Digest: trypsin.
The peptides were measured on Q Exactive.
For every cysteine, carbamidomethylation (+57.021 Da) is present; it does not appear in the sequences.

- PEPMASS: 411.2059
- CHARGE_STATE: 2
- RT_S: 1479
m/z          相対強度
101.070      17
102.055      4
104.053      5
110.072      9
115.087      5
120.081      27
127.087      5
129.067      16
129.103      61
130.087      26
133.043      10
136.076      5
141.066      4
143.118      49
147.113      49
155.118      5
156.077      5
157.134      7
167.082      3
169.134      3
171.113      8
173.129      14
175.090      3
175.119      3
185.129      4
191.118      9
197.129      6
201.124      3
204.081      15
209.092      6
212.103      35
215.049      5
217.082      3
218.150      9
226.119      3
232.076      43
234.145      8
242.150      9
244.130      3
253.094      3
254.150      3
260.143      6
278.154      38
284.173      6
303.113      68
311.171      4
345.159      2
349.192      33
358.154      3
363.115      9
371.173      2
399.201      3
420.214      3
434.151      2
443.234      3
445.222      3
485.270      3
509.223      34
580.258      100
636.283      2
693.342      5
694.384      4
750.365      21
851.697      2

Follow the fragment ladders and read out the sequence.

The precursor is at m/z 411.2059, its charge is 2+, and its neutral mass is 820.397 Da.

y series from the C-terminal end, starting value H2O + H+ (19.018):
y1 147.113: +128.095 = K
y2 278.154: +131.041 = M
y3 349.192: +71.038 = A
y4 509.223: +160.031 = C(+57.02)
y5 580.258: +71.035 = A
y6 693.342: +113.084 = L/I
y7 750.365: +57.023 = G
Step from the final y ion to the whole peptide (MH+): 71.04 = A

Start at 1.007 (a proton) and follow the b series from the N-terminus:
b ion 129.067: +128.060 = a gap that fits Q, or A + G (order open)
b ion 242.150: +113.083 = L/I

The sequence assigned to this spectrum is AGIACAMK, and its computed mass is 820.394 Da. Note that the steps do not separate L from I.

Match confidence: 0.99
Ions assigned:
y1 +K 147.113
y2 +M 278.154
y3 +A 349.192
y4 +C 509.223
y5 +A 580.258
y6 +I 693.342
y7 +G 750.365
b2 +AG 129.067
b3 +I 242.150
y1-H2O 129.103
y1-NH3 130.087
y2-H2O 260.143
a2 101.070
int. GI-CO 143.118
int. IA-CO 157.134
int. GI 171.113
int. IA 185.129
int. AC-CO 204.081
int. AC 232.076
int. ACA 303.113
int. IAC 345.159
int. CAM 363.115
int. ACAM 434.151
imm M 104.053
imm C(cam) 133.043